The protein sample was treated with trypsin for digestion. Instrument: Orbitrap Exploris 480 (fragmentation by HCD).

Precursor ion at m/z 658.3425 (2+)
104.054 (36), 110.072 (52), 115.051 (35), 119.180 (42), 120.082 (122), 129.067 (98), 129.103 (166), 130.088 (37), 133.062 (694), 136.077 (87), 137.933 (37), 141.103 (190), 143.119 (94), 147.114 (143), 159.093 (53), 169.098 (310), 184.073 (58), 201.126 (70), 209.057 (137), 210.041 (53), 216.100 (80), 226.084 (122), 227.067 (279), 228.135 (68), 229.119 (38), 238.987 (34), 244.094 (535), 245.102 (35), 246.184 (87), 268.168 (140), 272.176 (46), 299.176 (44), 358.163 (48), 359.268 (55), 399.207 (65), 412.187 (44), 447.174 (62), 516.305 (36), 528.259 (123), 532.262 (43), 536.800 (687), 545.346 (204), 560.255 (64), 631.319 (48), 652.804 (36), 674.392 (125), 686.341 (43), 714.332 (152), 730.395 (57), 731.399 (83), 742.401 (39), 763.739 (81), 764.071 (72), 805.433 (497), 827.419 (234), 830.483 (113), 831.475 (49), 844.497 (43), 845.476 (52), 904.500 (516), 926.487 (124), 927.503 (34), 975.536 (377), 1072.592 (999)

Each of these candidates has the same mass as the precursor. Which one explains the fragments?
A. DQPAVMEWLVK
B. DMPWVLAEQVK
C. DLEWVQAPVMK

Pick A, DQPAVMEWLVK.

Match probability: 0.99
Ion assignments: imm. M 104.054; y1-H2O 129.103; y1-NH3 130.088; int. PA-CO 141.103; y1 147.114; imm. W 159.093; int. PA 169.098; a2 216.100; b2-H2O 226.084; b2-NH3 227.067; b2 244.094; y2 246.184; int. PAV 268.168; y3 359.268; int. PAVM 399.207; b4 412.187; int. MEW 447.174; y9²⁺ 536.800; y4 545.346; int. MEWL 560.255; y5 674.392; int. PAVMEW 714.332; y6 805.433; y7 904.500; y8 975.536; y9 1072.592